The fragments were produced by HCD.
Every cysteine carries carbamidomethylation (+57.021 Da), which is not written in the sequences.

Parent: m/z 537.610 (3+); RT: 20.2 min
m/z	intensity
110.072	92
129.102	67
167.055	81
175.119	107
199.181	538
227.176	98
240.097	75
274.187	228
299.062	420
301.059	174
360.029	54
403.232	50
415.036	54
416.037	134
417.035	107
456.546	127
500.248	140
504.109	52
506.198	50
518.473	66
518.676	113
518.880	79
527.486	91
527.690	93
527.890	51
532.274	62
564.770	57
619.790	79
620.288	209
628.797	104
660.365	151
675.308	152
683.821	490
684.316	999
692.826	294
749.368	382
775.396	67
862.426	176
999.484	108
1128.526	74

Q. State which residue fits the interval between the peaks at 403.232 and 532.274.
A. The step is 129.042; glutamate (E) has residue mass 129.043 and matches it.

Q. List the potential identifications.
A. IIQQEHSDKEEVR - 0.99

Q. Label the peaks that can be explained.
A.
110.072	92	immonium H
129.102	67	?
167.055	81	?
175.119	107	y1
199.181	538	a2
227.176	98	b2
240.097	75	?
274.187	228	y2
299.062	420	?
301.059	174	?
360.029	54	?
403.232	50	y3
415.036	54	?
416.037	134	?
417.035	107	?
456.546	127	?
500.248	140	y8^2+
504.109	52	?
506.198	50	?
518.473	66	?
518.676	113	?
518.880	79	?
527.486	91	?
527.690	93	?
527.890	51	?
532.274	62	y4
564.770	57	y9^2+
619.790	79	y10-H2O^2+
620.288	209	y10-NH3^2+
628.797	104	y10^2+
660.365	151	y5
675.308	152	?
683.821	490	y11-H2O^2+
684.316	999	y11-NH3^2+
692.826	294	y11^2+
749.368	382	y12^2+
775.396	67	y6
862.426	176	y7
999.484	108	y8
1128.526	74	y9

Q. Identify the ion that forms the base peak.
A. Ion y11-NH3^2+ is the peak at m/z 684.316: the last 11 residues (QQEHSDKEEVR), charge 2+ after loss of ammonia.

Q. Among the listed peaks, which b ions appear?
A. b2.

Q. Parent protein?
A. Interferon-induced protein with tetratricopeptide repeats 5 (IFIT5, Q13325), residues 80 to 92.

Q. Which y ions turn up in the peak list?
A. y1, y2, y3, y4, y5, y6, y7, y8, y9, y10, y11 and y12.